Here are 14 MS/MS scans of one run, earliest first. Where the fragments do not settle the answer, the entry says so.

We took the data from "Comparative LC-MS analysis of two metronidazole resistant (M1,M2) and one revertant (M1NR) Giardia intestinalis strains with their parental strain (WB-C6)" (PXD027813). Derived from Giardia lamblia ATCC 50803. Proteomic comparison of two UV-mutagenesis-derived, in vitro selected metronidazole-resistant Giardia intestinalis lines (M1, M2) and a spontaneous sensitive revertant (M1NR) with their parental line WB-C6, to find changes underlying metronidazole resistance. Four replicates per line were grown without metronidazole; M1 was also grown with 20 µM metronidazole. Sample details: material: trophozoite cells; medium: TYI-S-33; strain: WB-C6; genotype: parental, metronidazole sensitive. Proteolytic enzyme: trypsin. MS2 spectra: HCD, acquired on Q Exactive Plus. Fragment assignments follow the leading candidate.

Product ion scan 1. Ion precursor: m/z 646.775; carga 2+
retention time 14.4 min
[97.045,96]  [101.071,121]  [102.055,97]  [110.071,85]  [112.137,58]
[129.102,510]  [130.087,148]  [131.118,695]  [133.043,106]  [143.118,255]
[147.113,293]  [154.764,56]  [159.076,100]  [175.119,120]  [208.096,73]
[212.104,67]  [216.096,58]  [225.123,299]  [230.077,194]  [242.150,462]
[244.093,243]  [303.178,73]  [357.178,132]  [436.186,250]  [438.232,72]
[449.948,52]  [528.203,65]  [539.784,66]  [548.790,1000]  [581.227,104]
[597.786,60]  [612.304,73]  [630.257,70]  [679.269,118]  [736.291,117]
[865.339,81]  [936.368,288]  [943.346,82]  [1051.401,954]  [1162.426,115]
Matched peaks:
| m/z | ion |
|---|---|
| 147.113 | y1 |
| 436.186 | y3 |
| 736.291 | y5 |
| 865.339 | y6 |
| 936.368 | y7 |
| 1051.401 | y8 |
| 242.150 | b2 |
| 357.178 | b3 |
| 129.102 | y1-H2O |
| 130.087 | y1-NH3 |
| 1162.426 | y9-NH3 |
| 581.227 | y9-H2O²⁺ |
| 225.123 | b2-NH3 |
| 216.096 | int QD-CO |
| 244.093 | int QD |
| 101.071 | Q immonium |
| 102.055 | E immonium |
| 133.043 | C(cam) immonium |
Likeliest peptide: LQDAENE[Carbamidomethyl]C[Carbamidomethyl]EK
Posterior probability: 0.40
Other contenders: LQDAE[Carbamidomethyl]NEC[Carbamidomethyl]EK, probability 0.35; another sequence or form, probability 0.25

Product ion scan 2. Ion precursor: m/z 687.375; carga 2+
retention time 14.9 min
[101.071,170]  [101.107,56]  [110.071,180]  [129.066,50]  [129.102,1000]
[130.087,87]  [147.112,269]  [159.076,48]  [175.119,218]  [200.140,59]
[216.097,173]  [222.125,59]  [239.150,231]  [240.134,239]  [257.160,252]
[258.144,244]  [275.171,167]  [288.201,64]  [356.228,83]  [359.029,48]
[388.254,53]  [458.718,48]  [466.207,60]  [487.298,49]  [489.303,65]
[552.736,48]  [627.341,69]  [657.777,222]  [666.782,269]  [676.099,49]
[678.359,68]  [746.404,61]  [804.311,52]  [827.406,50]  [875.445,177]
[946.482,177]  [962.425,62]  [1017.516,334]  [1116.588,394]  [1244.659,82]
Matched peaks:
| m/z | ion |
|---|---|
| 147.112 | y1 |
| 275.171 | y2 |
| 388.254 | y3 |
| 489.303 | y4 |
| 746.404 | y6 |
| 875.445 | y7 |
| 946.482 | y8 |
| 1017.516 | y9 |
| 1116.588 | y10 |
| 257.160 | b2 |
| 356.228 | b3 |
| 627.341 | b6 |
| 129.102 | y1-H2O |
| 130.087 | y1-NH3 |
| 258.144 | y2-NH3 |
| 239.150 | b2-H2O |
| 240.134 | b2-NH3 |
| 101.107 | a1 |
| 678.359 | prec-NH3²⁺ |
| 101.071 | Q immonium |
Likeliest peptide: KQVAAEQETIQK via the M+1 peak
Posterior probability: 0.99

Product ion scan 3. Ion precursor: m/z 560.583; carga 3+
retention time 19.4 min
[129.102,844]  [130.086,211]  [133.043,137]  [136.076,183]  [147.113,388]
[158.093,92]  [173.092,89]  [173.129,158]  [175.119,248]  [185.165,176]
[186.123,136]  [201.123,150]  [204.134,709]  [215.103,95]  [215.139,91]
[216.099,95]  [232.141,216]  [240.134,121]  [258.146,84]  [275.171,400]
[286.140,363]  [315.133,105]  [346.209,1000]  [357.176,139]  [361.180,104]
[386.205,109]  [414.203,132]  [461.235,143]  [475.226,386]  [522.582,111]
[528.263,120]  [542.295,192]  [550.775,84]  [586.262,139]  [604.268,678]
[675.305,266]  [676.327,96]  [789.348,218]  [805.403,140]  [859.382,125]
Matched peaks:
| m/z | ion |
|---|---|
| 175.119 | y1 |
| 232.141 | y2 |
| 361.180 | y3 |
| 475.226 | y4 |
| 604.268 | y5 |
| 675.305 | y6 |
| 789.348 | y7 |
| 386.205 | b3 |
| 158.093 | y1-NH3 |
| 586.262 | y5-H2O |
| 240.134 | b2-NH3 |
Likeliest peptide: QKEIEDM[Oxidation]NAENEGR via the M+1 peak
Posterior probability: 0.99

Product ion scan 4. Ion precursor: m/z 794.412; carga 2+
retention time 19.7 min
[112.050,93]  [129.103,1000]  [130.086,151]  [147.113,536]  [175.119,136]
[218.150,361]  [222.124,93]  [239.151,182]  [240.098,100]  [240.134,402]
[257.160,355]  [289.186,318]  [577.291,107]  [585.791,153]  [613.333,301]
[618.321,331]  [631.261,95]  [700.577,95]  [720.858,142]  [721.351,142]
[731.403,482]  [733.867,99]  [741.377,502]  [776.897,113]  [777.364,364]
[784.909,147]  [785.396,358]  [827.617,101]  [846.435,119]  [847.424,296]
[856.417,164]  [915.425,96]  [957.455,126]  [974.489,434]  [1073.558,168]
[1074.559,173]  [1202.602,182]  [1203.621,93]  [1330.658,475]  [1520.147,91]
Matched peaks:
| m/z | ion |
|---|---|
| 147.113 | y1 |
| 218.150 | y2 |
| 289.186 | y3 |
| 618.321 | y6 |
| 731.403 | y7 |
| 846.435 | y8 |
| 974.489 | y9 |
| 1073.558 | y10 |
| 1202.602 | y11 |
| 1330.658 | y12 |
| 257.160 | b2 |
| 613.333 | b5 |
| 856.417 | b7 |
| 585.791 | b10²⁺ |
| 720.858 | b13²⁺ |
| 129.103 | y1-H2O |
| 130.086 | y1-NH3 |
| 957.455 | y9-NH3 |
| 721.351 | y13-NH3²⁺ |
| 239.151 | b2-H2O |
| 240.134 | b2-NH3 |
| 784.909 | prec-H2O²⁺ |
| 785.396 | prec-NH3²⁺ |
| 1074.559 | y10 M+1 |
Likeliest peptide: KQQEVQDLNSQAAK via the M+1 peak
Posterior probability: 0.99

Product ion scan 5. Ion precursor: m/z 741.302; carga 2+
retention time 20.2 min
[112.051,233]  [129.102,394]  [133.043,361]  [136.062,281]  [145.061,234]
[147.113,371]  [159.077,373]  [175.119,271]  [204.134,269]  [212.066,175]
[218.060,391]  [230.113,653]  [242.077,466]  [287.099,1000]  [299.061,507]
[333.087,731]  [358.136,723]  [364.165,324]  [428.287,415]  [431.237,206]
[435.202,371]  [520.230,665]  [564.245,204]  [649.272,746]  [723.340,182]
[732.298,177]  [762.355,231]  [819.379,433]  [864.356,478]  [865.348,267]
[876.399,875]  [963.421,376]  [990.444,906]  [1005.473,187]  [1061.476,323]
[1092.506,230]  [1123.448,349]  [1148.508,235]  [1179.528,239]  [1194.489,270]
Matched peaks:
| m/z | ion |
|---|---|
| 175.119 | y1 |
| 520.230 | y4 |
| 649.272 | y5 |
| 762.355 | y6 |
| 819.379 | y7 |
| 876.399 | y8 |
| 990.444 | y9 |
| 1061.476 | y10 |
| 1148.508 | y11 |
| 218.060 | b2 |
| 333.087 | b3 |
| 133.043 | a1 |
Likeliest peptide: C[Carbamidomethyl]GDSANGGIEGC[Carbamidomethyl]QR via the M+1 peak
Posterior probability: 0.99

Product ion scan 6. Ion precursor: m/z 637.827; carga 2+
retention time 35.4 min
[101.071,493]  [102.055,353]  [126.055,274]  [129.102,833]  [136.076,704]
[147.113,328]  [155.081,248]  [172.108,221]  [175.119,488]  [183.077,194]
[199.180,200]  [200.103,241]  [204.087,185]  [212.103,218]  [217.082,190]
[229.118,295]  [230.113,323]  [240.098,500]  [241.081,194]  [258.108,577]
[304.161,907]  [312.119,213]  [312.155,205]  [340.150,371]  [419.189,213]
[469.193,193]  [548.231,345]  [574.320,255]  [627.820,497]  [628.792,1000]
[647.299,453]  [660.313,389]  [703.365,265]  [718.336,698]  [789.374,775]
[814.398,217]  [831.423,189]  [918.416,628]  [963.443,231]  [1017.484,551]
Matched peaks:
| m/z | ion |
|---|---|
| 147.113 | y1 |
| 574.320 | y5 |
| 703.365 | y6 |
| 831.423 | y7 |
| 200.103 | b2 |
| 129.102 | y1-H2O |
| 814.398 | y7-NH3 |
| 183.077 | b2-NH3 |
| 312.119 | b3-NH3 |
| 101.071 | a1 |
| 172.108 | a2 |
| 627.820 | prec-H2O²⁺ |
| 102.055 | E immonium |
Likeliest peptide: QAELQEGLQEK via the M+2 peak
Posterior probability: 0.90
Other contenders: QAELQEGIQEK via the M+2 peak, probability 0.05

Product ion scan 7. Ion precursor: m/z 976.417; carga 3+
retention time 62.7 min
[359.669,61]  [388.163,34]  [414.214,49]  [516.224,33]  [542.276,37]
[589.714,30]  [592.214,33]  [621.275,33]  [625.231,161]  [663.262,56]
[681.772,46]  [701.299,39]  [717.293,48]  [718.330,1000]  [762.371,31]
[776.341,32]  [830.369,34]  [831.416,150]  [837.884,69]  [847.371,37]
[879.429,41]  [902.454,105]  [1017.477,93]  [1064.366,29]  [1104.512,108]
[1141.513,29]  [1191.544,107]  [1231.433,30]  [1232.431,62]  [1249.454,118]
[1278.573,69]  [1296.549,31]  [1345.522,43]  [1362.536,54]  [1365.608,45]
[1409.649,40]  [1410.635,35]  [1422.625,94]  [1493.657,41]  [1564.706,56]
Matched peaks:
| m/z | ion |
|---|---|
| 621.275 | y5 |
| 718.330 | y6 |
| 359.669 | y6²⁺ |
| 831.416 | y7 |
| 902.454 | y8 |
| 1017.477 | y9 |
| 1104.512 | y10 |
| 1191.544 | y11 |
| 1278.573 | y12 |
| 1365.608 | y13 |
| 1422.625 | y14 |
| 1493.657 | y15 |
| 1564.706 | y16 |
| 388.163 | b4 |
| 516.224 | b5 |
| 1064.366 | b10 |
| 1249.454 | b12 |
| 1362.536 | b13 |
| 701.299 | y6-NH3 |
| 1231.433 | b12-H2O |
| 1232.431 | b12-NH3 |
| 1345.522 | b13-NH3 |
Likeliest peptide: GGLC[Carbamidomethyl]QSC[Carbamidomethyl]DDANAIAAGSSSSDALPTC[Carbamidomethyl]NAR via the M+1 peak
Posterior probability: 0.99

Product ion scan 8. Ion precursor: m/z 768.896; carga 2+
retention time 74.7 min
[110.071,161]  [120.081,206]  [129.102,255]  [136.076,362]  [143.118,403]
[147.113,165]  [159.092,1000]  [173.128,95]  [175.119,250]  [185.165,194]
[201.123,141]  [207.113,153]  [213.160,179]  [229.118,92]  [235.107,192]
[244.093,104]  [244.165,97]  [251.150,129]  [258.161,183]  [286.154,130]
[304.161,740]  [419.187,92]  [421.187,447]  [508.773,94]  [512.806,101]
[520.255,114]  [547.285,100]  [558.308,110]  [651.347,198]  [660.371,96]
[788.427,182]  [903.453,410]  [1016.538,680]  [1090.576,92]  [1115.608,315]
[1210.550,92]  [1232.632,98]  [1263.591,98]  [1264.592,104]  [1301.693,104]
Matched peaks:
| m/z | ion |
|---|---|
| 175.119 | y1 |
| 304.161 | y2 |
| 419.187 | y3 |
| 547.285 | y4 |
| 660.371 | y5 |
| 788.427 | y6 |
| 903.453 | y7 |
| 1016.538 | y8 |
| 508.773 | y8²⁺ |
| 1115.608 | y9 |
| 558.308 | y9²⁺ |
| 1301.693 | y10 |
| 651.347 | y10²⁺ |
| 235.107 | b2 |
| 421.187 | b3 |
| 520.255 | b4 |
| 1232.632 | b10 |
| 286.154 | y2-H2O |
| 207.113 | a2 |
| 185.165 | int VL-CO |
| 201.123 | int LD-CO |
| 213.160 | int VL |
| 229.118 | int LD |
| 244.093 | int DQ |
| 136.076 | Y immonium |
| 159.092 | W immonium |
Likeliest peptide: YAWVLDQLKDER via the M+1 peak
Posterior probability: 0.99

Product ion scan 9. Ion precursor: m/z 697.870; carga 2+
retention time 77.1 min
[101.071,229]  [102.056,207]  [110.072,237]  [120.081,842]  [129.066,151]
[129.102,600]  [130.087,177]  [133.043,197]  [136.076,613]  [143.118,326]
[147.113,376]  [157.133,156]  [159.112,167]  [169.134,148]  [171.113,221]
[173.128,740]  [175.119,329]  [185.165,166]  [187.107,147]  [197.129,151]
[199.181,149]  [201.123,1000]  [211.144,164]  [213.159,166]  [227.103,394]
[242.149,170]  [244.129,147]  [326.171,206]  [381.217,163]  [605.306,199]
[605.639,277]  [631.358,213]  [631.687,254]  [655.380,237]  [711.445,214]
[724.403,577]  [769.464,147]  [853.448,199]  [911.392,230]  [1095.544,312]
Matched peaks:
| m/z | ion |
|---|---|
| 147.113 | y1 |
| 381.217 | y3 |
| 724.403 | y6 |
| 853.448 | y7 |
| 1095.544 | y9 |
| 201.123 | b2 |
| 129.102 | y1-H2O |
| 130.087 | y1-NH3 |
| 173.128 | a2 |
| 326.171 | int EPV |
| 101.071 | Q immonium |
| 102.056 | E immonium |
| 120.081 | F immonium |
Likeliest peptide: SLVNQEPVFSFK
Posterior probability: 0.99

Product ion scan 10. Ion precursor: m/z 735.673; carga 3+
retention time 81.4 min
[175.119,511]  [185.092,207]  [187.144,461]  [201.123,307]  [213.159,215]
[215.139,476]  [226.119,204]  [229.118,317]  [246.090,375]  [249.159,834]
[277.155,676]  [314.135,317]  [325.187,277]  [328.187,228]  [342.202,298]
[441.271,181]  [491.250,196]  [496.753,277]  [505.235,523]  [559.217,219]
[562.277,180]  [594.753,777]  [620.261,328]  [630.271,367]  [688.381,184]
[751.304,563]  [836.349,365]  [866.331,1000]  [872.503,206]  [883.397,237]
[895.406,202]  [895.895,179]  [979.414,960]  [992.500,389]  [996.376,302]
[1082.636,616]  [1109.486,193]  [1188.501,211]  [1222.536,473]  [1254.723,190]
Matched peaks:
| m/z | ion |
|---|---|
| 175.119 | y1 |
| 505.235 | y4 |
| 620.261 | y5 |
| 751.304 | y6 |
| 866.331 | y7 |
| 979.414 | y8 |
| 1222.536 | y11 |
| 246.090 | b2 |
| 559.217 | b5 |
| 883.397 | b8 |
| 1109.486 | b11-NH3 |
| 314.135 | int PDT |
| 325.187 | int PVQ |
| 328.187 | int VLD |
Likeliest peptide: MNPDTPVQVGSVLDMDSQDR via the M+1 peak
Posterior probability: 0.99

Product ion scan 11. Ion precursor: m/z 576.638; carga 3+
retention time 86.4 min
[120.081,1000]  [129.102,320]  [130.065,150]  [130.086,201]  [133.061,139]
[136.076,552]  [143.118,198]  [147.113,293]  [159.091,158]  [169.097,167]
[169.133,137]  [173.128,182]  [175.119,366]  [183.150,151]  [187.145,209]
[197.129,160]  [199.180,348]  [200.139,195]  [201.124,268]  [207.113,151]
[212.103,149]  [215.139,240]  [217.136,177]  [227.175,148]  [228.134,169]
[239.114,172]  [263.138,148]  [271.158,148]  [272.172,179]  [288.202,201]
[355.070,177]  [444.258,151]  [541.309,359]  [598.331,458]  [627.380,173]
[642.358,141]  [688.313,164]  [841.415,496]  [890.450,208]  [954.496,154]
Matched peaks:
| m/z | ion |
|---|---|
| 175.119 | y1 |
| 272.172 | y2 |
| 444.258 | y4 |
| 541.309 | y5 |
| 271.158 | y5²⁺ |
| 598.331 | y6 |
| 841.415 | y9 |
| 954.496 | y10 |
| 642.358 | b7 |
| 212.103 | int GGP |
| 228.134 | int IGG |
| 120.081 | F immonium |
Likeliest peptide: AGGPVFLMIGGEGPATPR via the M+1 peak
Posterior probability: 0.90

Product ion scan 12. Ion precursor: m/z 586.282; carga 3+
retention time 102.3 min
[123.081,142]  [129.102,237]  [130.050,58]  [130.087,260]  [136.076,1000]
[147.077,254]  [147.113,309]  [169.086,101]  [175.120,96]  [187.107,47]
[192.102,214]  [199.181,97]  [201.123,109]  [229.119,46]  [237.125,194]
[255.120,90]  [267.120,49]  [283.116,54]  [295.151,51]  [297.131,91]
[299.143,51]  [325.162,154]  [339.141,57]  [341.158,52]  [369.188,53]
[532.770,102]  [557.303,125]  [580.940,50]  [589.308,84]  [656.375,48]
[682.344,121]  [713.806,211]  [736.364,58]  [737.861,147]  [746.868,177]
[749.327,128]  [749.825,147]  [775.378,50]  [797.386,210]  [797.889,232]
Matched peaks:
| m/z | ion |
|---|---|
| 147.113 | y1 |
| 532.770 | y9²⁺ |
| 589.308 | y10²⁺ |
| 682.344 | y12²⁺ |
| 746.868 | y13²⁺ |
| 797.386 | y14²⁺ |
| 129.102 | y1-H2O |
| 130.087 | y1-NH3 |
| 737.861 | y13-H2O²⁺ |
| 237.125 | a2 |
| 201.123 | int DL-CO |
| 229.119 | int DL |
| 136.076 | Y immonium |
| 797.889 | y14²⁺ M+1 |
Likeliest peptide: YTEADLPNELLEAIK, carrying a calcium ion in place of two protons (+37.947 Da) at an undetermined site
Posterior probability: 0.40
Other contenders: another sequence or form, probability 0.60

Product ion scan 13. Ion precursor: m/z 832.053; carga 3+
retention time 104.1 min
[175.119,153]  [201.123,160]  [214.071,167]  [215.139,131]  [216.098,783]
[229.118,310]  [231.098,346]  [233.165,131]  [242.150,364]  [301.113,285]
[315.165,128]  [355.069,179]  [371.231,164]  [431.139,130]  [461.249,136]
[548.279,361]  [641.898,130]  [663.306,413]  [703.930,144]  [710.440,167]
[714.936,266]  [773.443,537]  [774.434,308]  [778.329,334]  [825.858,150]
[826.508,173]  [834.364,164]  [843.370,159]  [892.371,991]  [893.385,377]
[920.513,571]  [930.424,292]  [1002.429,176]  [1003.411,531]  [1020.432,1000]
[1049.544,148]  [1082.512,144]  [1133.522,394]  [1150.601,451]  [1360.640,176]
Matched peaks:
| m/z | ion |
|---|---|
| 175.119 | y1 |
| 461.249 | y5 |
| 548.279 | y6 |
| 663.306 | y7 |
| 778.329 | y8 |
| 892.371 | y9 |
| 1020.432 | y10 |
| 1133.522 | y11 |
| 216.098 | b2 |
| 315.165 | b3 |
| 834.364 | b7 |
| 1360.640 | b12 |
| 1002.429 | y10-H2O |
| 1003.411 | y10-NH3 |
| 930.424 | b8-NH3 |
| 201.123 | int LD-CO |
| 229.118 | int LD |
| 242.150 | int IQ |
| 301.113 | int DNA |
Likeliest peptide: SQVDFQELLDNAIQNDDSAGSAR via the M+1 peak
Posterior probability: 0.98

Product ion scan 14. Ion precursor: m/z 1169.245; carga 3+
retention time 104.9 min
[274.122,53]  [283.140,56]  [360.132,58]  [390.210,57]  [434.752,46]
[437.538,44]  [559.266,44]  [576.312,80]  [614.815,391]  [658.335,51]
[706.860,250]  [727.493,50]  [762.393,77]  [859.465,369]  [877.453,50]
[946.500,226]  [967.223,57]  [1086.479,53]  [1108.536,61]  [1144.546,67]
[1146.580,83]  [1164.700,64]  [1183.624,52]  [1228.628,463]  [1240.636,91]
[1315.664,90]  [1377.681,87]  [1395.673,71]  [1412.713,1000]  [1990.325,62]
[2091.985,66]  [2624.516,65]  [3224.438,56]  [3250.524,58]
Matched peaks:
| m/z | ion |
|---|---|
| 390.210 | y3 |
| 576.312 | y5 |
| 859.465 | y8 |
| 946.500 | y9 |
| 1228.628 | y12 |
| 614.815 | y12²⁺ |
| 1315.664 | y13 |
| 658.335 | y13²⁺ |
| 1412.713 | y14 |
| 706.860 | y14²⁺ |
| 1146.580 | b9 |
| 2091.985 | b18 |
| 1395.673 | y14-NH3 |
| 274.122 | int IC[Carbamidomethyl] |
| 283.140 | int PGQ |
| 360.132 | int C[Carbamidomethyl]AQ |
Likeliest peptide: VKDDIWEFLTEGSVIC[Carbamidomethyl]AQPSPGQSPSVSVTNR via the M+2 peak
Posterior probability: 0.90